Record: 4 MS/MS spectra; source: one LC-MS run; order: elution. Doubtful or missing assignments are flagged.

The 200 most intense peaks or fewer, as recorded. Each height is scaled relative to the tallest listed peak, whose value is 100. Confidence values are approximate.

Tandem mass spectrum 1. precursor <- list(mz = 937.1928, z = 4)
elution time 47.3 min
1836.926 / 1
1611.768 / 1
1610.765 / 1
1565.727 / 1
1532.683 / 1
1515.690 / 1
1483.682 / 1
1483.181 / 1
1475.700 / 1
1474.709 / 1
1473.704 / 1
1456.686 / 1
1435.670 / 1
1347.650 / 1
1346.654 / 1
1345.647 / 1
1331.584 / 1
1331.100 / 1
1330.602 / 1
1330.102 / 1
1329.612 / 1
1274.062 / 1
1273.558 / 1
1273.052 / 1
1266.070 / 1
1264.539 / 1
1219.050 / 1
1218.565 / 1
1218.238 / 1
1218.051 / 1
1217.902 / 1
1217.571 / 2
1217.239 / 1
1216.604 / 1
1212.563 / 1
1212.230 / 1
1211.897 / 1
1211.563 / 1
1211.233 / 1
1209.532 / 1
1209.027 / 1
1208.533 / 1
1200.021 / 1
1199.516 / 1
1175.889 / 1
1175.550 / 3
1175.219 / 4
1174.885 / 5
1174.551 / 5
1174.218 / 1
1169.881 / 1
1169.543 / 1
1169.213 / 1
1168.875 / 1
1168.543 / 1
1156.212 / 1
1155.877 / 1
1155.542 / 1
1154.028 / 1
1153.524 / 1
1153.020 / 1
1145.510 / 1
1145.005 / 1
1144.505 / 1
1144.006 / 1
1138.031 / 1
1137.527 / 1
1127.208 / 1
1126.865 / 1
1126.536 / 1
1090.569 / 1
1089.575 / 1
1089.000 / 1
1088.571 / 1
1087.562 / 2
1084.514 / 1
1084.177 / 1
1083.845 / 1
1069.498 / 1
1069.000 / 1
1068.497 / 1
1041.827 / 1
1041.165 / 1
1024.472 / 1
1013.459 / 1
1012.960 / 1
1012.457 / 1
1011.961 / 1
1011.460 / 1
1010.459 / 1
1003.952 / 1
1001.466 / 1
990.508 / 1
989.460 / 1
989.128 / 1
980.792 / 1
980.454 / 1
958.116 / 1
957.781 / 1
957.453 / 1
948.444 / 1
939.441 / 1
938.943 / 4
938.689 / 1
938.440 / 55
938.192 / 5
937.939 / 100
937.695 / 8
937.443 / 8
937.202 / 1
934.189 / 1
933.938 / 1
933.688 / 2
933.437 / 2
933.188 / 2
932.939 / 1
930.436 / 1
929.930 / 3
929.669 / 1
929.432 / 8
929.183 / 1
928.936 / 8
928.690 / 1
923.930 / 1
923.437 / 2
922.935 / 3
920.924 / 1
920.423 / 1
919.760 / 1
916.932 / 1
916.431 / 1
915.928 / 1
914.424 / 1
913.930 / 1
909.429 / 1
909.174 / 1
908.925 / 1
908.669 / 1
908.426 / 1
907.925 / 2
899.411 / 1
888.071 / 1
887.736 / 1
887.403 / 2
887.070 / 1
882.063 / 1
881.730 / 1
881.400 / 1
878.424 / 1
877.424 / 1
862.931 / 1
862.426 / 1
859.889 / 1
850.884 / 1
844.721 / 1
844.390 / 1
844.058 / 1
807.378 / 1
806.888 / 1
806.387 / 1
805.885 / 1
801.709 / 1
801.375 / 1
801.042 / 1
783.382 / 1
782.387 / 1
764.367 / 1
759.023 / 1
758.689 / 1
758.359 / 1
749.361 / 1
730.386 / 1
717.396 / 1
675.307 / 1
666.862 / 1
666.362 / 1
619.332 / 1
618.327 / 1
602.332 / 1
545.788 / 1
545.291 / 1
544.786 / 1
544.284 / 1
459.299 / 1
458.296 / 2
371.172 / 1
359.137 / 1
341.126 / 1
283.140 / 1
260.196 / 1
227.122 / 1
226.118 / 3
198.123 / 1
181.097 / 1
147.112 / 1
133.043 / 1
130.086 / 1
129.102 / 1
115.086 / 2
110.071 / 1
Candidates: {"SQ(deam)GPQQRPPLLQQC(cam)C(cam)NELHQEEPLC(cam)VC(cam)PTLK": "40%", "SQGPQ(deam)QRPPLLQQC(cam)C(cam)NELHQEEPLC(cam)VC(cam)PTLK": "20%", "SQGPQQ(deam)RPPLLQQC(cam)C(cam)NELHQEEPLC(cam)VC(cam)PTLK": "20%", "SQGPQQRPPLLQ(deam)QC(cam)C(cam)NELHQEEPLC(cam)VC(cam)PTLK": "5%"}
Observed mass: 3744.742 Da
Peak annotations for the leading candidate: H immonium at 110.071 | y(1)-H2O at 129.102 | y(1)-NH3 at 130.086 | C(cam) immonium at 133.043 | y(1) at 147.112 | y(2) at 260.196 | GPQ internal at 283.140 | C(cam)PT-H2O internal at 341.126 | C(cam)PT internal at 359.137 | PLC(cam) internal at 371.172 | y(4) at 458.296 | y(4) M+1 at 459.299 | y(9)++ at 544.284 | y(9)++ M+1 at 544.786 | y(9)++ M+2 at 545.291 | b(10)++ at 545.788 | b(11)++ at 602.332 | y(5) at 618.327 | y(5) M+1 at 619.332 | b(12)++ at 666.362 | b(12)++ M+1 at 666.862 | y(6) at 717.396 | b(13)++ at 730.386 | b(19)+++ at 758.359 | b(19)+++ M+1 at 758.689 | b(19)+++ M+2 at 759.023 | b(20)+++ at 801.042 | b(20)+++ M+1 at 801.375 | b(20)+++ M+2 at 801.709 | y(13)++ at 805.885 | y(13)++ M+1 at 806.387 | y(13)++ M+2 at 806.888 | b(21)+++ at 844.058 | b(21)+++ M+1 at 844.390 | b(21)+++ M+2 at 844.721 | y(14)++ at 862.426 | y(14)++ M+1 at 862.931 | y(7) at 877.424 | y(7) M+1 at 878.424 | b(22)+++ at 887.070 | b(22)+++ M+1 at 887.403 | b(22)+++ M+2 at 887.736 | b(22)+++ M+3 at 888.071 | prec-NH3++++ at 932.939 | prec-NH3++++ M+1 at 933.188 | prec-NH3++++ M+2 at 933.437 | prec-NH3++++ M+3 at 933.688 | y(8) at 990.508 | b(25)+++ at 1010.459 | b(17)++ at 1011.961 | b(17)++ M+1 at 1012.457 | b(17)++ M+2 at 1012.960 | b(17)++ M+3 at 1013.459 | b(18)++ at 1068.497 | b(18)++ M+1 at 1069.000 | b(18)++ M+2 at 1069.498 | y(9) at 1087.562 | y(9) M+1 at 1088.571 | y(9) M+2 at 1089.575 | y(9) M+3 at 1090.569 | y(18)++ at 1144.006 | y(18)++ M+1 at 1144.505 | y(18)++ M+2 at 1145.005 | y(18)++ M+3 at 1145.510 | y(19)-NH3++ at 1199.516 | y(19)-NH3++ M+1 at 1200.021 | y(10) at 1216.604 | b(22)++ at 1330.102 | b(22)++ M+1 at 1330.602 | b(22)++ M+2 at 1331.100 | y(11) at 1345.647 | y(11) M+1 at 1346.654 | y(11) M+2 at 1347.650 | y(12)-NH3 at 1456.686 | y(12) at 1473.704 | y(12) M+1 at 1474.709 | y(12) M+2 at 1475.700 | y(13) at 1610.765 | y(13) M+1 at 1611.768

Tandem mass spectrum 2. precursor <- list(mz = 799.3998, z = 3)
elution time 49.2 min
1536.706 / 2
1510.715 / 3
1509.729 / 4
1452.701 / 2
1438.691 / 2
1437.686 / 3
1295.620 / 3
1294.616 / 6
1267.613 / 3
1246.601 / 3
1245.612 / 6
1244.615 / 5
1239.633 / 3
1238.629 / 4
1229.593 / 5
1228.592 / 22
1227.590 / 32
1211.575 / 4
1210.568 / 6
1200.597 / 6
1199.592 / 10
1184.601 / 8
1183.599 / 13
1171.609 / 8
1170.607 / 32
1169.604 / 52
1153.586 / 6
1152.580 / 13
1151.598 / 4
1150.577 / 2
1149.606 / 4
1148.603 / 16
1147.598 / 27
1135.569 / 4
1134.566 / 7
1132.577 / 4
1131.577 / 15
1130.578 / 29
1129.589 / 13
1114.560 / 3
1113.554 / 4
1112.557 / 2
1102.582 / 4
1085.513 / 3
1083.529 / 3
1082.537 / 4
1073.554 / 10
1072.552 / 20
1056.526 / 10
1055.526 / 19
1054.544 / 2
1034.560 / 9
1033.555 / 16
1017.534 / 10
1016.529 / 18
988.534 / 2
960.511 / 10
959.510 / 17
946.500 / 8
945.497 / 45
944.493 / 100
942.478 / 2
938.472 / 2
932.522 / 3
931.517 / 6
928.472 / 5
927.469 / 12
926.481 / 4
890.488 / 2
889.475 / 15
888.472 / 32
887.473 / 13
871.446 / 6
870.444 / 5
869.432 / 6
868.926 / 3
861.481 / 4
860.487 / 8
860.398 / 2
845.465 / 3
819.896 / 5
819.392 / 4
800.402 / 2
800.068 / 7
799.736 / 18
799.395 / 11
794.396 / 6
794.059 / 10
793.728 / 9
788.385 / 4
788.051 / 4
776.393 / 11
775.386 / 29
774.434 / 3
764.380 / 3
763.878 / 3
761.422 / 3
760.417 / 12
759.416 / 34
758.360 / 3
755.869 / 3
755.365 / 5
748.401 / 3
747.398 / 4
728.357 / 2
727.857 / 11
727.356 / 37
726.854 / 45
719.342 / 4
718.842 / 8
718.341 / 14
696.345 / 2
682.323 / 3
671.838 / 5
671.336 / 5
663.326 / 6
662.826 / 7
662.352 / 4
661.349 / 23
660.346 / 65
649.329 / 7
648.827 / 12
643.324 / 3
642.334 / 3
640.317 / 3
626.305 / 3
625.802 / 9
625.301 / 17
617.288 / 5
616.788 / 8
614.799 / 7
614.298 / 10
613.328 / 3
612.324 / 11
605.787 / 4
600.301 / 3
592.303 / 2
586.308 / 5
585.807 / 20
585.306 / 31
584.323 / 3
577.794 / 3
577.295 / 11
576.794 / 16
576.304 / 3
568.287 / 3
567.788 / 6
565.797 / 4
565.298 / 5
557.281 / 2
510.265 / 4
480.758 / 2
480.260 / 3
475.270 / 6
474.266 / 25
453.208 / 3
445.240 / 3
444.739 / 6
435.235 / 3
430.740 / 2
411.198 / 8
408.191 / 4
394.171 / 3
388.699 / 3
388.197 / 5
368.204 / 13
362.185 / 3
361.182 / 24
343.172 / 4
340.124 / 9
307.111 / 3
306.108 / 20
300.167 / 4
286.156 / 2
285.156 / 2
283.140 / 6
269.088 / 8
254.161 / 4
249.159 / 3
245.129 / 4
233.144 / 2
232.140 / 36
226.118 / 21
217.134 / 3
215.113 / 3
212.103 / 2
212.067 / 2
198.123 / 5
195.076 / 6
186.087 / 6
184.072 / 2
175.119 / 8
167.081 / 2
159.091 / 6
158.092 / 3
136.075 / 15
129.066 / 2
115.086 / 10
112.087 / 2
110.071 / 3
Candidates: {"NPRPFYLAGNN(-nh3)PQGQVWIEGR": "70%", "NPRPFYLAGN(-nh3)NPQGQVWIEGR": "5%"}
Observed mass: 2395.178 Da
Peak annotations for the leading candidate: R-NH3 immonium at 112.087 | AG internal at 129.066 | Y immonium at 136.075 | y(1)-NH3 at 158.092 | W immonium at 159.091 | y(1) at 175.119 | NN(-nh3)-CO internal at 184.072 | QG internal at 186.087 | b(2)-NH3 at 195.076 | PQ-CO internal at 198.123 | NN(-nh3) internal at 212.067 | b(2) at 212.103 | y(2)-NH3 at 215.113 | PF-CO internal at 217.134 | PQ internal at 226.118 | y(2) at 232.140 | y(2) M+1 at 233.144 | PF internal at 245.129 | PR internal at 254.161 | GNN(-nh3) internal at 269.088 | PQG internal at 283.140 | GQV internal at 285.156 | VW internal at 286.156 | AGNN(-nh3) internal at 340.124 | y(3)-H2O at 343.172 | y(3) at 361.182 | y(3) M+1 at 362.185 | b(3) at 368.204 | b(6)++ at 388.197 | b(6)++ M+1 at 388.699 | PFY internal at 408.191 | PQGQ internal at 411.198 | y(7)-H2O++ at 435.235 | b(7)++ at 444.739 | b(7)++ M+1 at 445.240 | y(4) at 474.266 | y(4) M+1 at 475.270 | b(8)++ at 480.260 | b(8)++ M+1 at 480.758 | PQGQV internal at 510.265 | b(10)-NH3++ at 557.281 | y(10)-H2O++ at 576.304 | y(10)-NH3++ at 576.794 | y(10)-NH3++ M+1 at 577.295 | y(10)-NH3++ M+2 at 577.794 | y(10)++ at 585.306 | y(10)++ M+1 at 585.807 | y(10)++ M+2 at 586.308 | b(11)-NH3++ at 605.787 | b(5) at 612.324 | b(5) M+1 at 613.328 | b(11)++ at 614.298 | b(11)++ M+1 at 614.799 | y(11)-NH3++ at 625.301 | y(11)-NH3++ M+1 at 625.802 | y(11)-NH3++ M+2 at 626.305 | y(5)-H2O at 642.334 | y(5)-NH3 at 643.324 | PFYLAG internal at 649.329 | y(5) at 660.346 | PRPFY internal at 661.349 | PRPFY internal M+1 at 662.352 | b(12)++ at 662.826 | b(12)++ M+1 at 663.326 | y(12)-NH3++ at 682.323 | PQGQVW internal at 696.345 | b(13)-NH3++ at 718.341 | b(13)-NH3++ M+1 at 718.842 | b(13)-NH3++ M+2 at 719.342 | b(13)++ at 726.854 | b(13)++ M+1 at 727.356 | b(13)++ M+2 at 727.857 | b(13)++ M+3 at 728.357 | a(6) at 747.398 | a(6) M+1 at 748.401 | b(14)++ at 755.365 | b(14)++ M+1 at 755.869 | b(6)-NH3 at 758.360 | y(6) at 759.416 | y(6) M+1 at 760.417 | y(6) M+2 at 761.422 | PRPFYL internal at 774.434 | b(6) at 775.386 | b(6) M+1 at 776.393 | prec-NH3+++ at 793.728 | prec-NH3+++ M+1 at 794.059 | prec-NH3+++ M+2 at 794.396 | prec+++ at 799.395 | prec+++ M+1 at 799.736 | prec+++ M+2 at 800.068 | prec+++ M+3 at 800.402 | b(15)++ at 819.392 | b(15)++ M+1 at 819.896 | b(16)++ at 868.926 | b(16)++ M+1 at 869.432 | b(7)-NH3 at 871.446 | y(7) at 887.473 | b(7) at 888.472 | b(7) M+1 at 889.475 | y(8)-H2O at 926.481 | y(8)-NH3 at 927.469 | y(8)-NH3 M+1 at 928.472 | a(8) at 931.517 | a(8) M+1 at 932.522 | b(8)-NH3 at 942.478 | y(8) at 944.493 | y(8) M+1 at 945.497 | y(8) M+2 at 946.500 | b(8) at 959.510 | b(8) M+1 at 960.511 | a(9) at 988.534 | b(9) at 1016.529 | b(9) M+1 at 1017.534 | y(9)-H2O at 1054.544 | y(9)-NH3 at 1055.526 | y(9)-NH3 M+1 at 1056.526 | y(9) at 1072.552 | y(9) M+1 at 1073.554 | a(10) at 1102.582 | b(10)-H2O at 1112.557 | b(10)-NH3 at 1113.554 | b(10)-NH3 M+1 at 1114.560 | b(10) at 1130.578 | b(10) M+1 at 1131.577 | b(10) M+2 at 1132.577 | y(10)-H2O at 1151.598 | y(10)-NH3 at 1152.580 | y(10)-NH3 M+1 at 1153.586 | y(10) at 1169.604 | y(10) M+1 at 1170.607 | y(10) M+2 at 1171.609 | a(11) at 1199.592 | a(11) M+1 at 1200.597 | b(11)-NH3 at 1210.568 | b(11)-NH3 M+1 at 1211.575 | b(11) at 1227.590 | b(11) M+1 at 1228.592 | b(11) M+2 at 1229.593 | y(13) at 1437.686 | y(13) M+1 at 1438.691 | b(13) at 1452.701 | b(14) at 1509.729

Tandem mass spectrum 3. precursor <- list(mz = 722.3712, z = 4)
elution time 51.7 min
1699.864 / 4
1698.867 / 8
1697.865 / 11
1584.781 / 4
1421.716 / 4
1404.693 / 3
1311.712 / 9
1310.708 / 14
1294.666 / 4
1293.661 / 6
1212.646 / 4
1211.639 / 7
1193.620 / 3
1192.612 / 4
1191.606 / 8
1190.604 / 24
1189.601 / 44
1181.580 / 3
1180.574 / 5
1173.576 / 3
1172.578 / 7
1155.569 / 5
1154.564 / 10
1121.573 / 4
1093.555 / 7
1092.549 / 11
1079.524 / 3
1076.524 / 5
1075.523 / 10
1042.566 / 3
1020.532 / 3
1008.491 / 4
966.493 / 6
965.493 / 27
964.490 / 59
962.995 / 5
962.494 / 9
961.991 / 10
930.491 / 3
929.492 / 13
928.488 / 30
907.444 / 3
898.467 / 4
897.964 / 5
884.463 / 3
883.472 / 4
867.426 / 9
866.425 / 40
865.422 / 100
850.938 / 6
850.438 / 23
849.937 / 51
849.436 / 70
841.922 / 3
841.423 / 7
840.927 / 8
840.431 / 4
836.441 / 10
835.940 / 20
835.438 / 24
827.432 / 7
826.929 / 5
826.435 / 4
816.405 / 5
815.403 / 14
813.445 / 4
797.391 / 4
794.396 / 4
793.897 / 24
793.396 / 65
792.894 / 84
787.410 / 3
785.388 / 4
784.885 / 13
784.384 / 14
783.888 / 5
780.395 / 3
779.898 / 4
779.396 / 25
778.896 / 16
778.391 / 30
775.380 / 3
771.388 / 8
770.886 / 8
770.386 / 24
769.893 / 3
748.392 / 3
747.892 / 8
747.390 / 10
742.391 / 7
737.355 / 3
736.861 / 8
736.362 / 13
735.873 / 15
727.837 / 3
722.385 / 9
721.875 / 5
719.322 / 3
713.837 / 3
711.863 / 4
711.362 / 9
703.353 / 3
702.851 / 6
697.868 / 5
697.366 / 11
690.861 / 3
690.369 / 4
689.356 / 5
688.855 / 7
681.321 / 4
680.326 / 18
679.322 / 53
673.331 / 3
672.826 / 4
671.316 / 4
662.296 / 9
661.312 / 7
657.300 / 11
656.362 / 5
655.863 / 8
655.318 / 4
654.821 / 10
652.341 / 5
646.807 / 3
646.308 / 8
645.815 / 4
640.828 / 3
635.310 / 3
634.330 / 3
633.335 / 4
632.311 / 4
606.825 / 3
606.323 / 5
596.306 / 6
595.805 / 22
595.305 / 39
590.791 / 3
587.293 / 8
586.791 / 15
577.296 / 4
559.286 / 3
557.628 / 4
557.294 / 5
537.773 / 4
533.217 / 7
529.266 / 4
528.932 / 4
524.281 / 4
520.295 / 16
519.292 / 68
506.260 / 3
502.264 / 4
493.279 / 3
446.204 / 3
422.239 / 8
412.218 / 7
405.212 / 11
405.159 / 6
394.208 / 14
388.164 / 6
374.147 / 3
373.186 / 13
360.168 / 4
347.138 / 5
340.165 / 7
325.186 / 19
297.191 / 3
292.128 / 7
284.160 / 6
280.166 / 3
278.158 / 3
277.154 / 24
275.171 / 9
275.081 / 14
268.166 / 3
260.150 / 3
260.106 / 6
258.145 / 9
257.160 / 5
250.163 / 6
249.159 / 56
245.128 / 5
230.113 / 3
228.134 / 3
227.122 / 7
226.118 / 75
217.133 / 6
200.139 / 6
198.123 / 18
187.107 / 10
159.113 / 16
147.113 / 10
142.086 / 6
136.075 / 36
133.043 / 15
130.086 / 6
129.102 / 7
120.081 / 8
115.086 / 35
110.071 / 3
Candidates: {"IYQTATHLPK(cm)VC(cam)NIPQVSVC(cam)PFQK": "75%"}
Observed mass: 2885.456 Da
Peak annotations: H immonium at 110.071 | F immonium at 120.081 | y(1)-H2O at 129.102 | y(1)-NH3 at 130.086 | C(cam) immonium at 133.043 | Y immonium at 136.075 | y(1) at 147.113 | VS-CO internal at 159.113 | VS internal at 187.107 | PQ-CO internal at 198.123 | NI-CO internal at 200.139 | PF-CO internal at 217.133 | PQ internal at 226.118 | PQ internal M+1 at 227.122 | NI internal at 228.134 | QT internal at 230.113 | PF internal at 245.128 | a(2) at 249.159 | a(2) M+1 at 250.163 | y(2)-H2O at 257.160 | y(2)-NH3 at 258.145 | VC(cam) internal at 260.106 | y(4)++ at 260.150 | C(cam)N internal at 275.081 | y(2) at 275.171 | b(2) at 277.154 | b(2) M+1 at 278.158 | PK(cm) internal at 284.160 | YQ internal at 292.128 | NIP internal at 325.186 | y(5)++ at 340.165 | SVC(cam) internal at 347.138 | PFQ internal at 373.186 | VC(cam)N internal at 374.147 | C(cam)NI internal at 388.164 | C(cam)PF internal at 405.159 | b(3) at 405.212 | PQVS internal at 412.218 | y(3) at 422.239 | K(cm)VC(cam) internal at 446.204 | y(4)-NH3 at 502.264 | b(4) at 506.260 | y(4) at 519.292 | y(4) M+1 at 520.295 | b(13)+++ at 528.932 | b(13)+++ M+1 at 529.266 | C(cam)PFQ internal at 533.217 | y(9)-H2O++ at 537.773 | b(5)-H2O at 559.286 | b(5) at 577.296 | y(10)-NH3++ at 586.791 | y(10)-NH3++ M+1 at 587.293 | y(10)++ at 595.305 | y(10)++ M+1 at 595.805 | y(10)++ M+2 at 596.306 | b(10)++ at 606.323 | b(10)++ M+1 at 606.825 | b(11)++ at 655.863 | b(11)++ M+1 at 656.362 | PK(cm)VC(cam)N internal at 657.300 | b(6)-NH3 at 661.312 | y(5)-NH3 at 662.296 | PQVSVC(cam) internal at 671.316 | y(5) at 679.322 | y(5) M+1 at 680.326 | b(12)++ at 735.873 | PK(cm)VC(cam)NI internal at 770.386 | PK(cm)VC(cam)NI internal M+1 at 771.388 | y(6) at 778.391 | y(6) M+1 at 779.396 | y(6) M+2 at 780.395 | b(13)-H2O++ at 783.888 | b(13)-NH3++ at 784.384 | b(13)-NH3++ M+1 at 784.885 | b(13)-NH3++ M+2 at 785.388 | a(7) at 787.410 | b(13)++ at 792.894 | b(13)++ M+1 at 793.396 | b(13)++ M+2 at 793.897 | b(13)++ M+3 at 794.396 | b(7)-H2O at 797.391 | b(7) at 815.403 | b(7) M+1 at 816.405 | b(14)-H2O++ at 840.431 | b(14)-NH3++ at 840.927 | b(14)-NH3++ M+1 at 841.423 | b(14)-NH3++ M+2 at 841.922 | b(14)++ at 849.436 | b(14)++ M+1 at 849.937 | b(14)++ M+2 at 850.438 | b(14)++ M+3 at 850.938 | y(7) at 865.422 | y(7) M+1 at 866.425 | y(7) M+2 at 867.426 | b(15)++ at 897.964 | b(15)++ M+1 at 898.467 | b(8) at 928.488 | b(8) M+1 at 929.492 | b(8) M+2 at 930.491 | b(16)++ at 961.991 | b(16)++ M+1 at 962.494 | b(16)++ M+2 at 962.995 | y(8) at 964.490 | y(8) M+1 at 965.493 | y(8) M+2 at 966.493 | y(9)-NH3 at 1075.523 | y(9)-NH3 M+1 at 1076.524 | y(9) at 1092.549 | y(9) M+1 at 1093.555 | y(10)-NH3 at 1172.578 | y(10)-NH3 M+1 at 1173.576 | y(10) at 1189.601 | y(10) M+1 at 1190.604 | y(10) M+2 at 1191.606 | y(10) M+3 at 1192.612 | b(10) at 1211.639 | b(10) M+1 at 1212.646 | b(11) at 1310.708 | b(11) M+1 at 1311.712 | b(13) at 1584.781 | b(14) at 1697.865 | b(14) M+1 at 1698.867 | b(14) M+2 at 1699.864

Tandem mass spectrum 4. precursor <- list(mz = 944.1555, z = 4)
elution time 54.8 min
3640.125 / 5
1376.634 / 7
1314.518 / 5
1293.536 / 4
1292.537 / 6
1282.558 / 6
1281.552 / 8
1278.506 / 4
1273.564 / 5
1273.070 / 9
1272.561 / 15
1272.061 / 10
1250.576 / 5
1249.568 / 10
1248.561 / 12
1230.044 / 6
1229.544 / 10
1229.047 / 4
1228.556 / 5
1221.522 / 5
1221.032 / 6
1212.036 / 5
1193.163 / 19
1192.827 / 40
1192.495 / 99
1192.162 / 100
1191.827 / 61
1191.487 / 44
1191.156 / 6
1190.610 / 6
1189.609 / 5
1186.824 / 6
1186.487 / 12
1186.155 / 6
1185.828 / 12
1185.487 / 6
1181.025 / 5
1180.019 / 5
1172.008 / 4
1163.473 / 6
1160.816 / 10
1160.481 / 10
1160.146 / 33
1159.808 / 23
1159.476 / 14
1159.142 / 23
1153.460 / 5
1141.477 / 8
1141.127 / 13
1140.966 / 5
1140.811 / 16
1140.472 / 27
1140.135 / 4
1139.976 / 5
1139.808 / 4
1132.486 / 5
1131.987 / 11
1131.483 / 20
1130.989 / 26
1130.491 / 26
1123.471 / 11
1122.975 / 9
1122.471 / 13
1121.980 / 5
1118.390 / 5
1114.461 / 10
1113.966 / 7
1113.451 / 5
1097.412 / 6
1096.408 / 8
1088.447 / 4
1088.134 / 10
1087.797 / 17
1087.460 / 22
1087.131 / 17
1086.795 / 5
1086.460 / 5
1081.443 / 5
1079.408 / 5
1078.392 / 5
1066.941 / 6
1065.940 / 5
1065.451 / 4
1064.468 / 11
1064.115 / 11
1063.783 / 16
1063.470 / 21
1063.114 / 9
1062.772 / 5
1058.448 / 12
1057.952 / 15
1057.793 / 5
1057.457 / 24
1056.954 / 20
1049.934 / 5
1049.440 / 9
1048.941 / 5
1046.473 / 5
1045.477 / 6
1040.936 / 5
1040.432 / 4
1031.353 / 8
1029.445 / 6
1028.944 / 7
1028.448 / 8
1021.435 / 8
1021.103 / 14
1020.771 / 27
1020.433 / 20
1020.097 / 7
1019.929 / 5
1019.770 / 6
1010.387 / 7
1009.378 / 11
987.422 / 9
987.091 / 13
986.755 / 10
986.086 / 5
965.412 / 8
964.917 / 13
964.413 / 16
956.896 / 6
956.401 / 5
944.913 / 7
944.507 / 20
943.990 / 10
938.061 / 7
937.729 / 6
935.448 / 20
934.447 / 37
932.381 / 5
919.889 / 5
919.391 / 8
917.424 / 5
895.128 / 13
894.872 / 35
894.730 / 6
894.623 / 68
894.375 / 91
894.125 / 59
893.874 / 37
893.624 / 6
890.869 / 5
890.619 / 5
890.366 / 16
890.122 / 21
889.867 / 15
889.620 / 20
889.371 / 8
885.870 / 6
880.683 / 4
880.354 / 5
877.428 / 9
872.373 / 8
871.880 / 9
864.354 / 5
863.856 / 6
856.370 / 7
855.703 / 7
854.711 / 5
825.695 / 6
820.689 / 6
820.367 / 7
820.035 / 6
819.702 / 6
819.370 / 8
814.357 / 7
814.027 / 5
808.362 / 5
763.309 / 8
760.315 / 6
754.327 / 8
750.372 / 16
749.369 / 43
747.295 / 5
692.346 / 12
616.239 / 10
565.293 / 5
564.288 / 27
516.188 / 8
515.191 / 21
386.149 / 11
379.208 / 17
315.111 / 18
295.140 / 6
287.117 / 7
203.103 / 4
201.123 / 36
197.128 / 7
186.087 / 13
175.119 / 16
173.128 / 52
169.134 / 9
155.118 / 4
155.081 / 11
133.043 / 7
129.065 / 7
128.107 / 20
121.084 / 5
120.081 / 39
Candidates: {"VTPGC(cam)AETFM(ox)DSPVFGQGQGQ(deam)EQGQ(deam)GQGQGQGQGFR": "10%", "VTPGC(cam)AETFM(ox)DSPVFGQGQ(deam)GQEQGQ(deam)GQGQGQGQGFR": "10%", "VTPGC(cam)AETFM(ox)DSPVFGQGQGQEQ(deam)GQ(deam)GQGQGQGQGFR": "10%", "VTPGC(cam)AETFM(ox)DSPVFGQ(deam)GQGQEQGQ(deam)GQGQGQGQGFR": "10%"}
Observed mass: 3772.593 Da
Peak annotations for the leading candidate: F immonium at 120.081 | F immonium M+1 at 121.084 | C(cam) immonium at 133.043 | a(2) at 173.128 | y(1) at 175.119 | b(2) at 201.123 | PGC(cam) internal at 315.111 | y(3) at 379.208 | PGC(cam)A internal at 386.149 | PGC(cam)AE internal at 515.191 | y(5) at 564.288 | y(5) M+1 at 565.293 | PGC(cam)AET internal at 616.239 | y(6) at 692.346 | y(7) at 749.369 | y(7) M+1 at 750.372 | y(8) at 877.428 | y(34)++++ at 894.125 | y(34)++++ M+1 at 894.375 | y(34)++++ M+2 at 894.623 | y(34)++++ M+3 at 894.872 | y(9)-NH3 at 917.424 | y(35)++++ at 919.391 | y(9) at 934.447 | y(9) M+1 at 935.448 | y(10)-NH3 at 1045.477 | y(10)-NH3 M+1 at 1046.473 | y(12) at 1248.561 | y(12) M+1 at 1249.568 | y(12) M+2 at 1250.576

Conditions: The study tests bulk oilseed protein isolates from rapeseed, cottonseed and soybean as cheap replacements for recombinant albumin in serum-free media for bovine muscle stem cells. The isolates were characterized by shotgun proteomics to relate their protein composition to their function in culture. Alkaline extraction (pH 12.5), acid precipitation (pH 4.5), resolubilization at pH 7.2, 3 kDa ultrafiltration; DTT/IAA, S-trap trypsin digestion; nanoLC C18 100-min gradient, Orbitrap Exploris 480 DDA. Recorded for this sample: organism: Brassica napus; material: rapeseed protein isolate; extract: alkaline extraction, acid precipitation, soluble at pH 7.2, ultrafiltration 3 kDa. The protein sample was treated with trypsin for digestion. Which instrument and fragmentation? Orbitrap Exploris 480 and HCD.